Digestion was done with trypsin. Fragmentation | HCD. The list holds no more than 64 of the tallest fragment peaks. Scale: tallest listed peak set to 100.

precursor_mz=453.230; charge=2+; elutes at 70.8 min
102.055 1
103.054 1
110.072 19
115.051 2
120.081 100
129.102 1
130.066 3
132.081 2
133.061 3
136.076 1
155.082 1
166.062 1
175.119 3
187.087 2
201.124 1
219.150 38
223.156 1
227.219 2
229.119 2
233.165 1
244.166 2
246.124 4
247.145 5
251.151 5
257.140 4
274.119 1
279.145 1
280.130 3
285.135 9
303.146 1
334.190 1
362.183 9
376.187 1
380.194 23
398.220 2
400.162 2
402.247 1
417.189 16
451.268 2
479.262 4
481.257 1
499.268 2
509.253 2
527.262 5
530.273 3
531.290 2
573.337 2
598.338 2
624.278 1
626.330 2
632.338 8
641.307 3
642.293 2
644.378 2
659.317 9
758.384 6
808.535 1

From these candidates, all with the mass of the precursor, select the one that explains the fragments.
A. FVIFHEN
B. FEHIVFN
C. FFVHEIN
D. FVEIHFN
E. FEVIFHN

Select D (FVEIHFN).

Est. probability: 0.99
Identified fragments: 133.06 -> y1 +N; 280.13 -> y2 +F; 417.19 -> y3 +H; 530.27 -> y4 +I; 659.32 -> y5 +E; 758.38 -> y6 +V; 247.15 -> b2 +FV; 376.19 -> b3 +E; 626.33 -> b5 +IH; 115.05 -> y1-H2O; 400.16 -> y3-NH3; 641.31 -> y5-H2O; 642.29 -> y5-NH3; 219.15 -> a2; 598.34 -> a5; 201.12 -> internal VE-CO; 223.16 -> internal IH-CO; 229.12 -> internal VE; 251.15 -> internal IH; 257.14 -> internal HF-CO; 285.14 -> internal HF; 362.18 -> internal EIH-H2O; 380.19 -> internal EIH; 398.22 -> internal IHF; 479.26 -> internal VEIH; 527.26 -> internal EIHF; 102.06 -> imm(E); 110.07 -> imm(H); 120.08 -> imm(F)